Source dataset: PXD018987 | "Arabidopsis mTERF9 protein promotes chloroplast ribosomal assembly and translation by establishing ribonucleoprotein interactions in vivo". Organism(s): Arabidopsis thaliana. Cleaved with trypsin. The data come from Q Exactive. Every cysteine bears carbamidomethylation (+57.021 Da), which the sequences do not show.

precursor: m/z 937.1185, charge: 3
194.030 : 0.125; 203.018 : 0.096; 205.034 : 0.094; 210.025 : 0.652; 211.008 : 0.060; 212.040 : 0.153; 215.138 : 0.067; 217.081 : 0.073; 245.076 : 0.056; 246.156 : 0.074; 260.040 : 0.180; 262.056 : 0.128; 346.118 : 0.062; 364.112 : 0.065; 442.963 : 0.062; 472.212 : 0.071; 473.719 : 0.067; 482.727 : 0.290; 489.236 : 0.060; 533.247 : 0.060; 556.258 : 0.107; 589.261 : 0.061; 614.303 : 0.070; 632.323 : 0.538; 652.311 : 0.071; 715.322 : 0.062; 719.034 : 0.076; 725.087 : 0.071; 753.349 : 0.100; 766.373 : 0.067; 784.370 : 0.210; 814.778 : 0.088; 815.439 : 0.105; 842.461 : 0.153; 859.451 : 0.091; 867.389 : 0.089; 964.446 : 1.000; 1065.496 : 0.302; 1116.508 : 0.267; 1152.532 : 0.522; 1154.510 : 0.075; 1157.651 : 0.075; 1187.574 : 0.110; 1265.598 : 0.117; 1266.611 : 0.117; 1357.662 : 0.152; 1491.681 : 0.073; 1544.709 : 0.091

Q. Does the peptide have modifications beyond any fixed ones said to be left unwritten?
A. No modification to report.

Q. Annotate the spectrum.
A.
246.156: y2
489.236: y4
652.311: y5
753.349: y6
867.389: y7
964.446: y8
482.727: y8 2+
1065.496: y9
1152.532: y10
1265.598: y11
533.247: b5
632.323: b6
842.461: b8
1187.574: b11
1544.709: b14
472.212: y4-NH3
473.719: y8-H2O 2+
1491.681: y13-H2O
614.303: b6-H2O
215.138: int IT
217.081: int ED-CO
245.076: int ED
556.258: int PITED
1266.611: y11 isotope

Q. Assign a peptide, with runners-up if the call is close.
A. {"KETSSVPITEDLDELSTPNTYNEAR": 0.99}

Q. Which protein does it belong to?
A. Cell division protein FtsZ homolog 2-2, chloroplastic (FTSZ2-2, Q9LXJ0), residues 92 to 116; it is shared, with other genes numbering 3.